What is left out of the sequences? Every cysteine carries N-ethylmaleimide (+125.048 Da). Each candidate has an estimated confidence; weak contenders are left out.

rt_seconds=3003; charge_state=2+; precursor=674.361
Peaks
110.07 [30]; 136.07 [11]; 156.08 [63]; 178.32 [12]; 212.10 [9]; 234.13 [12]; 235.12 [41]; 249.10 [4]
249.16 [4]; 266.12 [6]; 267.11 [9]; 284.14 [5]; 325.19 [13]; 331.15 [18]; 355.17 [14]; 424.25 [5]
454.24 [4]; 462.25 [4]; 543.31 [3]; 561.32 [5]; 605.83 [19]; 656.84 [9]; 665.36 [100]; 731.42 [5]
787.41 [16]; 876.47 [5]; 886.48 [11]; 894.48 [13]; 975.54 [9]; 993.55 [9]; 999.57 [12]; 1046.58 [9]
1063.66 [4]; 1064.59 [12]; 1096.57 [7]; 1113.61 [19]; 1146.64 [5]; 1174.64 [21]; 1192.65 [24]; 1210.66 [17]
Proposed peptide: HPNLVIGYVAQH
Match probability: 0.99
Modifications: none; Formula: C62H94N18O16; Theoretical neutral mass: 1346.7095 Da; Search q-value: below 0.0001; Order taken from the database: I6-G7
Peak identities: y1 (156.08); y2 (284.14); y3 (355.17); y4 (454.24); y7 (787.41); y8 (886.48); y9 (999.57); y10 (1113.61); y11 (1210.66); y11^2 (605.83); b2 (235.12); b4 (462.25); b5 (561.32); b7 (731.42); b8 (894.48); b9 (993.55); b10 (1064.59); b11 (1192.65); y2-18 (266.12); y2-17 (267.11); y10-17 (1096.57); b3-18 (331.15); b5-18 (543.31); b8-18 (876.47); b9-18 (975.54); b10-18 (1046.58); b11-18 (1174.64); parent-18^2 (665.36); PN internal (212.10); PNL internal (325.19); PNLV internal (424.25); H immonium (110.07); Y immonium (136.07)

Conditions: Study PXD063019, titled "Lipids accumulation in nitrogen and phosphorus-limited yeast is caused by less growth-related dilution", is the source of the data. Organisms in this study: Yarrowia lipolytica and Rhodotorula toruloides. The sample: strain: IFO0880; material: cells; method: label-free data-dependent acquisition, Orbitrap Fusion Lumos. Proteolysis: trypsin. Note that fragmentation was by HCD.